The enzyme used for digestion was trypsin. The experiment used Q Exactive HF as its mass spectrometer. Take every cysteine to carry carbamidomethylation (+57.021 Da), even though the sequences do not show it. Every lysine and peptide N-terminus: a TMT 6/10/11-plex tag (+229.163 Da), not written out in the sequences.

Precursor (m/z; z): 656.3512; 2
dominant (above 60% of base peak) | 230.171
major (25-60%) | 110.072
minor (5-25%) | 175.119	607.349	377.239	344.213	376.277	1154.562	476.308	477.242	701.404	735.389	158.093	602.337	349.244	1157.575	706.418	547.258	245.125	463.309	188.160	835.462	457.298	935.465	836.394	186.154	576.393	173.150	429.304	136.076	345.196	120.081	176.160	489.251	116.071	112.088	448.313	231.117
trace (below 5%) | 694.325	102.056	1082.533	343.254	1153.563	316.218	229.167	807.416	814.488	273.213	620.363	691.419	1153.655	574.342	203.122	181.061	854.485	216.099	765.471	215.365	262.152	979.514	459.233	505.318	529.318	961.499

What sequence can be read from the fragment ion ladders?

In neutral form, the 2+ precursor at m/z 656.3512 has a mass of 1310.688 Da.

We read the y series from the C-terminus, starting from water plus a proton (19.018):
y1 175.119: +156.101 = R
y2 262.152: +87.033 = S
y 477.242: +215.090 = perhaps N + T, or Q + S (order unknown)
y 836.394: +359.152 = unidentified residues
y 935.465: +99.071 = V
Step from the final y ion to the whole peptide (MH+): 376.23 = F with the terminal +229.16

b ions: N-terminus first, starting mass one proton (1.007):
b1 377.239: +376.232 = F with the terminal +229.16
b2 476.308: +99.069 = V
b3 607.349: +131.041 = M
b4 706.418: +99.069 = V
b5 835.462: +129.044 = E
b7 979.514: +144.052 = perhaps G + S (order unknown)
Mass difference, last b ion to MH+ minus H2O: 314.17 = unidentified residues

Between the cleavages of b 979.514 and y 262.152, by the precursor mass: 71.04 = A

Combined: FVMVE<gap 144.052>ASR. These steps give only the mass of each gap.

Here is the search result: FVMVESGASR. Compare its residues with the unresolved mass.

- SG: calculated 144.053, observed 144.052
The peptide's calculated mass is 1310.686 Da.

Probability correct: 99%
Identified fragments:
mz,ion
102.06,E immonium
112.09,R-NH3 immonium
120.08,F immonium
158.09,y1-NH3
175.12,y1
216.10,int SGA
230.17,intact tag
245.13,y2-NH3
262.15,y2
349.24,a1
377.24,b1
448.31,a2
459.23,y5-H2O
476.31,b2
477.24,y5
607.35,b3
706.42,b4
835.46,b5
836.39,y8
935.47,y9
961.50,b7-H2O
979.51,b7
Another precursor seems to contribute: DSDFLEK, 2+, precursor 656.37. Ions: y1 376.28, y2 505.32, b3 547.26, b4 694.33, y4 765.47, b5 807.42